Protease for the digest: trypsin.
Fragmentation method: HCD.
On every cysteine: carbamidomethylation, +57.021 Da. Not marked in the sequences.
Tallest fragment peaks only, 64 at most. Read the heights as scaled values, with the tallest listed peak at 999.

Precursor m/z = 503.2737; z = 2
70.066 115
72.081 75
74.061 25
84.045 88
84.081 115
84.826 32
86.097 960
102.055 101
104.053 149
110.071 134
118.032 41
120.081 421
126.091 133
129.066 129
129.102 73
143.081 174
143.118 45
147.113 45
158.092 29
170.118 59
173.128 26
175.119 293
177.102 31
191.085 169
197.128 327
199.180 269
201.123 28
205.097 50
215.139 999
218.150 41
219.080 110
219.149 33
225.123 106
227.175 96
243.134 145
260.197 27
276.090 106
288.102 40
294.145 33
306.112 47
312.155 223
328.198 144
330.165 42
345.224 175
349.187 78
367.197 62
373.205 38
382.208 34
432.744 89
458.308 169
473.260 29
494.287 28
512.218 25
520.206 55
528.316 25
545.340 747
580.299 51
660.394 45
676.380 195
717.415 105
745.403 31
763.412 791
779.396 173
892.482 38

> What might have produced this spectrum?
EISMSIK[Acetyl]R 0.90

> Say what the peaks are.
imm(E-H2O)	84.045
imm(L/I)	86.097
a1	102.055
imm(M)	104.053
imm(K(ac)-NH3)	126.091
imm(K(ac))	143.118
y1-NH3	158.092
internal IS-CO	173.128
y1	175.119
internal SM-CO	191.085
internal IS	201.123
a2	215.139
internal SM	219.080
b2-H2O	225.123
b2	243.134
internal SMS-H2O	288.102
internal SMS	306.112
b3-H2O	312.155
y2-NH3	328.198
b3	330.165
y2	345.224
y6-H2O(2+)	373.205
y6(2+)	382.208
y3	458.308
y4-NH3	528.316
y4	545.340
y5	676.380
y6-H2O	745.403
y6	763.412